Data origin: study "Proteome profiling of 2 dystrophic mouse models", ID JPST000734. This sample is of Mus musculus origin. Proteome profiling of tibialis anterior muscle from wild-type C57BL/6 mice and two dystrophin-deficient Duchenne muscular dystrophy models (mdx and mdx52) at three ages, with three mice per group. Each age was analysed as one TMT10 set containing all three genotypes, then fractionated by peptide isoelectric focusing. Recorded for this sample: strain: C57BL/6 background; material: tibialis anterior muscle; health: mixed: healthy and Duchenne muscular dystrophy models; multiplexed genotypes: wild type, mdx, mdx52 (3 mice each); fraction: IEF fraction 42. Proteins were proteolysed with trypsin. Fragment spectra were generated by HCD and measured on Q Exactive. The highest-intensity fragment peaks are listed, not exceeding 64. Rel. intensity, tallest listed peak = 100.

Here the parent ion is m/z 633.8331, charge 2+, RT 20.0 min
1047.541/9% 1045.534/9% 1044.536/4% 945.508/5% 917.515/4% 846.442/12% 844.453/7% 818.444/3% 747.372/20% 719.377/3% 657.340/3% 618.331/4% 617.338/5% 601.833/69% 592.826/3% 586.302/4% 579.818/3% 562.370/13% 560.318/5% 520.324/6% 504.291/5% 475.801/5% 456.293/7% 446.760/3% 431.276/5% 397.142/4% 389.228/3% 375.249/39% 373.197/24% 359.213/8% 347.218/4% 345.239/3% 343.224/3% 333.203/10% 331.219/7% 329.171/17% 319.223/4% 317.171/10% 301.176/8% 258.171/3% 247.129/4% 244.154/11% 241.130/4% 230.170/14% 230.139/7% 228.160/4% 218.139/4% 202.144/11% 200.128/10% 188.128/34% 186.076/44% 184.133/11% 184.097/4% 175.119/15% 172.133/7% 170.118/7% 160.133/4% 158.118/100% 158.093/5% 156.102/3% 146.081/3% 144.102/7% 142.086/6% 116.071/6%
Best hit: [+229.1629]-ETGTEVVM[+15.9949]R
Match probability: 0.90
Alternatives: none close
Mods: a TMT 6/10/11-plex tag on the N-terminus and oxidation on M8 | Chemical formula: C49[13C]4H92N13[15N]O19S | Theoretical neutral mass: 1265.6488 Da | Explained intensity: 26% | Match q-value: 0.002 | Source protein: Mitochondrial transcription rescue factor 1 (Mtres1, Q9CQF4) | Neutral mass: 1265.652 Da
What each peak is:
1047.541/9%[n/a] 1045.534/9%[n/a] 1044.536/4%[n/a] 945.508/5%[b7] 917.515/4%[a7] 846.442/12%[b6] 844.453/7%[y8-CH4SO] 818.444/3%[a6] 747.372/20%[b5] 719.377/3%[a5] 657.340/3%[n/a] 618.331/4%[b4] 617.338/5%[n/a] 601.833/69%[prec-CH4SO^2+] 592.826/3%[n/a] 586.302/4%[n/a] 579.818/3%[n/a] 562.370/13%[n/a] 560.318/5%[n/a] 520.324/6%[n/a] 504.291/5%[n/a] 475.801/5%[n/a] 456.293/7%[y4-CH4SO] 446.760/3%[n/a] 431.276/5%[n/a] 397.142/4%[n/a] 389.228/3%[n/a] 375.249/39%[n/a] 373.197/24%[n/a] 359.213/8%[b1] 347.218/4%[n/a] 345.239/3%[n/a] 343.224/3%[n/a] 333.203/10%[n/a] 331.219/7%[a1] 329.171/17%[n/a] 319.223/4%[n/a] 317.171/10%[n/a] 301.176/8%[n/a] 258.171/3%[n/a] 247.129/4%[n/a] 244.154/11%[n/a] 241.130/4%[n/a] 230.170/14%[tag ion] 230.139/7%[n/a] 228.160/4%[n/a] 218.139/4%[n/a] 202.144/11%[n/a] 200.128/10%[n/a] 188.128/34%[n/a] 186.076/44%[n/a] 184.133/11%[n/a] 184.097/4%[n/a] 175.119/15%[y1] 172.133/7%[n/a] 170.118/7%[n/a] 160.133/4%[n/a] 158.118/100%[n/a] 158.093/5%[y1-NH3] 156.102/3%[n/a] 146.081/3%[n/a] 144.102/7%[n/a] 142.086/6%[n/a] 116.071/6%[n/a]